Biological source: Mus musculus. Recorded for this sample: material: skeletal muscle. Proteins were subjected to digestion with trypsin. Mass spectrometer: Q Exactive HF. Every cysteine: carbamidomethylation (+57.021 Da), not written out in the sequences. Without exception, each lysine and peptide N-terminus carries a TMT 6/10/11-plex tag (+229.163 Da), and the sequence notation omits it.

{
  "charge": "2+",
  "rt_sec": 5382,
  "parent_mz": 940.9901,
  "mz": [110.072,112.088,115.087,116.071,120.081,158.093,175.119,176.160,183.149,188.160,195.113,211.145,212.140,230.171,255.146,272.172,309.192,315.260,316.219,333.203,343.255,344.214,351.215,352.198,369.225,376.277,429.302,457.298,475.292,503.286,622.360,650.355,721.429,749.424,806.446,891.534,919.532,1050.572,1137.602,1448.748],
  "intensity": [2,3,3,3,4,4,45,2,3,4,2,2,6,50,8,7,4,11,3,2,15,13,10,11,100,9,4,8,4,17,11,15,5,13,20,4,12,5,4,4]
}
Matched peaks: {"y1": 175.119, "y2": 272.172, "y3": 369.225, "b1": 343.255, "b2": 503.286, "b3": 650.355, "b4": 749.424, "b5": 806.446, "b6": 919.532, "b7": 1050.572, "b8": 1137.602, "y1-NH3": 158.093, "y2-NH3": 255.146, "y3-H2O": 351.215, "y3-NH3": 352.198, "b11-CH4SO": 1448.748, "a1": 315.260, "a2": 475.292, "a3": 622.360, "a4": 721.429, "a6": 891.534, "PP internal": 195.113, "R-NH3 immonium": 112.088, "F immonium": 120.081, "tag ion": 230.171}
Sequence: LCFVGLMSM[+15.9949]IDPPR, very high, 99%
Monoisotopic mass: 1879.9561 Da | Bonds covered: 11 of 13 | Residues the ladder does not order: M9-D11